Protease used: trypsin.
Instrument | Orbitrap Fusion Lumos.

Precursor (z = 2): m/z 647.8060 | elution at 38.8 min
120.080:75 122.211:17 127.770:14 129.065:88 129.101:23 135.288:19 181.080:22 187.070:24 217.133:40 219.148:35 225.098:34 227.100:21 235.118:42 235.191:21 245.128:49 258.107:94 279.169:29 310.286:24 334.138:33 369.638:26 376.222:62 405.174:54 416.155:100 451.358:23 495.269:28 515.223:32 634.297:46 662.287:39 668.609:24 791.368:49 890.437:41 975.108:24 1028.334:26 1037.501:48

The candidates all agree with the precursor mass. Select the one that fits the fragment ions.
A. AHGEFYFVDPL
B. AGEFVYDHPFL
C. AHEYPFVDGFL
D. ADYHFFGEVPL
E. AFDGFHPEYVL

B - AGEFVYDHPFL. Per candidate, the matched b and y ions number 0 for A, 8 for B, 1 for C, 1 for D and 1 for E.

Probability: 0.99
Fragment matches:
120.080,Imm-F
129.065,b2
187.070,int GE
217.133,int PF-CO
235.118,int HP
245.128,int PF
258.107,b3
279.169,y2
334.138,int GEF
376.222,y3
405.174,b4
416.155,int YDH
495.269,y4-H2O
515.223,int VYDH
791.368,y6
890.437,y7
1037.501,y8